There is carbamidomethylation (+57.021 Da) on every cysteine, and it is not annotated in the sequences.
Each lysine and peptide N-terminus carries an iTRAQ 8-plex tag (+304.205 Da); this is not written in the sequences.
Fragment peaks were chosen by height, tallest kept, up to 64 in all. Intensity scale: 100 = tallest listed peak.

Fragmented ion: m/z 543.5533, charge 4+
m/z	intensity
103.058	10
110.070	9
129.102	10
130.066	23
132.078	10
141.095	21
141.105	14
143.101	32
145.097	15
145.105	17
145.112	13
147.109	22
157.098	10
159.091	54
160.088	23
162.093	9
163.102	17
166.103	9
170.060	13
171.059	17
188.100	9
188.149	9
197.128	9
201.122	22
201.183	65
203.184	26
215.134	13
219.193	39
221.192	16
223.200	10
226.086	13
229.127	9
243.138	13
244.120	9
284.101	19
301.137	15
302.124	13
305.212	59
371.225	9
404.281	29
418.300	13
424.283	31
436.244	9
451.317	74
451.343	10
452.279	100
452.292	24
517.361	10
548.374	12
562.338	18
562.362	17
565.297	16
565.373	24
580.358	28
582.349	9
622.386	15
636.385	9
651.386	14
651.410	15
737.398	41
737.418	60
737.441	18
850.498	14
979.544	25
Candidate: FLGDIEIWNQAEK
How sure: 99%
Mods: only the fixed ones
Formula: C86[13C]14H155N23[15N]2O28
Theoretical neutral mass: 2170.1884 Da
Mass error: -2.0 ppm
Bond coverage: 9 of 12
Protein match: Threonine--tRNA ligase 1, cytoplasmic (Tars1, Q9D0R2)
Position in protein: 504-516
Taxon: Mus musculus
Observed mass: 2170.184 Da
Order not fixed by the main ion series: I7-Q10
What each peak is:
103.058	10	?
110.070	9	?
129.102	10	?
130.066	23	?
132.078	10	?
141.095	21	?
141.105	14	?
143.101	32	?
145.097	15	?
145.105	17	?
145.112	13	?
147.109	22	?
157.098	10	?
159.091	54	imm(W)
160.088	23	?
162.093	9	?
163.102	17	?
166.103	9	?
170.060	13	?
171.059	17	?
188.100	9	?
188.149	9	?
197.128	9	?
201.122	22	?
201.183	65	?
203.184	26	?
215.134	13	?
219.193	39	?
221.192	16	?
223.200	10	?
226.086	13	?
229.127	9	?
243.138	13	?
244.120	9	?
284.101	19	?
301.137	15	?
302.124	13	?
305.212	59	tag ion
371.225	9	?
404.281	29	?
418.300	13	?
424.283	31	a1
436.244	9	?
451.317	74	y1
451.343	10	?
452.279	100	b1
452.292	24	?
517.361	10	?
548.374	12	?
562.338	18	?
562.362	17	?
565.297	16	?
565.373	24	b2
580.358	28	y2
582.349	9	?
622.386	15	b3
636.385	9	?
651.386	14	?
651.410	15	y3
737.398	41	?
737.418	60	b4
737.441	18	?
850.498	14	b5
979.544	25	b6

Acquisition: Sample origin: Mus musculus. Digestion: trypsin. Tandem mass spectra were obtained on TripleTOF 5600.